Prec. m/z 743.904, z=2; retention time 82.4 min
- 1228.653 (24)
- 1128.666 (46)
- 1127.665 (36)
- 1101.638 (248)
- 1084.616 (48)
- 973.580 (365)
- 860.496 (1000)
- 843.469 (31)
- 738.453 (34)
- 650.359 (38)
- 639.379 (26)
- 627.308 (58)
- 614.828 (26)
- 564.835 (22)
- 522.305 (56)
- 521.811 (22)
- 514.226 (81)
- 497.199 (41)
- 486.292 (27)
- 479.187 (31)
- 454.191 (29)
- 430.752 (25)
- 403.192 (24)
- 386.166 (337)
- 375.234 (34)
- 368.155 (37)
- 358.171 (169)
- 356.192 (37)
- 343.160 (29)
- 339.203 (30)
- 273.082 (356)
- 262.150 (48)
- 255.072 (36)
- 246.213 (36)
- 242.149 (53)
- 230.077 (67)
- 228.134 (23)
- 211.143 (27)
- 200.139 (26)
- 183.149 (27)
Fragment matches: {"y2": 262.150, "y3": 375.234, "y4": 522.305, "y5": 650.359, "y7": 860.496, "y7 2+": 430.752, "y8": 973.580, "y9": 1101.638, "b2": 273.082, "b3": 386.166, "b4": 514.226, "b5": 627.308, "y7-NH3": 843.469, "y9-NH3": 1084.616, "b2-H2O": 255.072, "b3-H2O": 368.155, "b4-NH3": 497.199, "a3": 358.171, "int(LP-CO)": 183.149, "int(NL-CO)": 200.139, "int(LP)": 211.143, "int(NL)": 228.134, "int(LQ)": 242.149, "int(QLP)": 339.203, "int(NLQ)": 356.192}
Sequence: [+43.0058]-DNLQLPLQFLSR
Match confidence: 99%
Other candidates: none found
Modified residues: carbamylation on the N-terminus | Calculated mass: 1485.7940 Da | Explained intensity: 87% | Cleavages seen: 8 of 11 | Source protein: NPC intracellular cholesterol transporter 1 (NPC1, O15118) | Location: 85-96

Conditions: Sample from Homo sapiens. Sample details: strain: BT-474; material: cultured breast cancer cells; extract: full proteome, hydrophilic strong anion exchange fractionation; fraction: 5. Proteins were cut into peptides with trypsin. Fragmented by HCD.